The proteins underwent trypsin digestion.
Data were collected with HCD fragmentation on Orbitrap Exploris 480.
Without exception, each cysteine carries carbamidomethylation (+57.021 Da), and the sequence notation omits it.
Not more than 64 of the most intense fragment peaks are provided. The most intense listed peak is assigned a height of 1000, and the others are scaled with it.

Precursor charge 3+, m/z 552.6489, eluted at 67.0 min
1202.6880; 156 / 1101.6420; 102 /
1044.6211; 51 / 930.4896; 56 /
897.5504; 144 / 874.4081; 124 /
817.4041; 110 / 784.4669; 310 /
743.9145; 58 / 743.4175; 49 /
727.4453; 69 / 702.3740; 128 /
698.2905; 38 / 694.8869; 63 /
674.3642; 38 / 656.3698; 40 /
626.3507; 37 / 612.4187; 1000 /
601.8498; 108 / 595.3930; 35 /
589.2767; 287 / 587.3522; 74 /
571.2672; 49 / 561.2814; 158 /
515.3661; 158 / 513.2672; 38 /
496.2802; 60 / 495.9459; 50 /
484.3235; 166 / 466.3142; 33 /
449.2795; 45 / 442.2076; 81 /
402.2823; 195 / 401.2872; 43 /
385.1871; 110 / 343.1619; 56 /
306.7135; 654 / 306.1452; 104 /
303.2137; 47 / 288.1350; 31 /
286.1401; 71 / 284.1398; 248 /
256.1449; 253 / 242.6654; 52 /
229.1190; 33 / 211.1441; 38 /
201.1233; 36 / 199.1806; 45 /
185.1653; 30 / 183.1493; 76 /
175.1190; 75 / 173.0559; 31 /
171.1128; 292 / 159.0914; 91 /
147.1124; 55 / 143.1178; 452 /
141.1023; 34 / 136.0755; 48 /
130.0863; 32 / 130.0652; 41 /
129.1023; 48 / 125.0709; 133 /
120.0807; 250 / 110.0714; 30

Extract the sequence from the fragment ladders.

The precursor at m/z 552.6489, charge 3+, has a neutral mass of 1654.925 Da.

Stepping through the y ions from the C-terminus, beginning from water plus a proton (19.018):
y1 147.1124: +128.0946 = K
y2 303.2137: +156.1013 = R
y3 402.2823: +99.0686 = V
y4 515.3661: +113.0838 = L/I
y5 612.4187: +97.0526 = P
y6 727.4453: +115.0266 = D
y7 784.4669: +57.0216 = G
y8 897.5504: +113.0835 = L/I
y9 1044.6211: +147.0707 = F
y10 1101.6420: +57.0209 = G
y11 1202.6880: +101.0460 = T
MH+ minus the last y ion: 453.24 = a gap of unknown composition

Together the steps give <453.24>TGFLGDPLVRK, with each open stretch written as its mass. Read L as L or I.

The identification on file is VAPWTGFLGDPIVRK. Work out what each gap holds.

The gap of 453.24 is VAPW, calculated 453.238.
The whole peptide comes to 1654.920 Da, against 1654.925 measured.

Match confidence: 99%
Marked peaks:
  120.0807 imm F
  129.1023 y1-H2O
  130.0863 y1-NH3
  143.1178 a2
  147.1124 y1
  159.0914 imm W
  171.1128 b2
  173.0559 internal GD
  183.1493 internal PI-CO
  211.1441 internal PI
  256.1449 internal PW-CO
  284.1398 internal PW
  286.1401 internal LGD
  288.1350 internal WT
  303.2137 y2
  306.1452 internal TGF
  306.7135 y5^2
  385.1871 internal PWT
  402.2823 y3
  442.2076 internal PWTG
  449.2795 y8^2
  466.3142 internal PIVR
  495.9459 y13^3
  496.2802 y13^3 isotope
  515.3661 y4
  589.2767 internal PWTGF
  595.3930 y5-NH3
  601.8498 y11^2
  612.4187 y5
  694.8869 y12^2
  727.4453 y6
  743.4175 y13^2
  743.9145 y13^2 isotope
  784.4669 y7
  897.5504 y8
  1044.6211 y9
  1101.6420 y10
  1202.6880 y11
Probable co-eluting peptide: AVVQDIVLDNGELLR, 3+, precursor 551.98. Ions: y1 175.1190, y3 401.2872, b5 513.2672, y5 587.3522, b6 626.3507